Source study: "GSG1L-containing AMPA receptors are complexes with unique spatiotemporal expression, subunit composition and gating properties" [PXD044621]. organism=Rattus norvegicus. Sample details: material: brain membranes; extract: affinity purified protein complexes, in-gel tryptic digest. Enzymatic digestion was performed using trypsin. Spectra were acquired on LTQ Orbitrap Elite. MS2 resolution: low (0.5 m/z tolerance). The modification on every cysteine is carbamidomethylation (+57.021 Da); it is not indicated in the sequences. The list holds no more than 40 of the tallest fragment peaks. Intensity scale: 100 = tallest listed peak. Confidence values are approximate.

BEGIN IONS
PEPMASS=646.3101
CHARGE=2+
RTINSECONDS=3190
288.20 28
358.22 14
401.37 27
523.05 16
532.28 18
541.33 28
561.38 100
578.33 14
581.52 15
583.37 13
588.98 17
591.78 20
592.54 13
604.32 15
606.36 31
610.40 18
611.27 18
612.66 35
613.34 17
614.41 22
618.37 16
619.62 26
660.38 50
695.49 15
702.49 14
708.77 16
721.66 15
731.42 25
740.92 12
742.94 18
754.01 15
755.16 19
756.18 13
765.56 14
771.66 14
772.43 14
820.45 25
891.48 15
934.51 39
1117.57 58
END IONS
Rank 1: (+27.99)-TVENCVCILR [fairly confident, 90%]
PTMs: formylation on the N-terminus | Chemical formula: C52H90N16O18S2 | Theoretical neutral mass: 1290.6060 Da | Intensity explained: 45% | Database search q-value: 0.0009 | Measured neutral mass: 1290.606 Da
Explained peaks:
288.20 → y2
401.37 → y3
561.38 → y4
660.38 → y5
820.45 → y6
934.51 → y7
532.28 → y8^2+
358.22 → b3
731.42 → b6
891.48 → b7
1117.57 → b9
604.32 → a5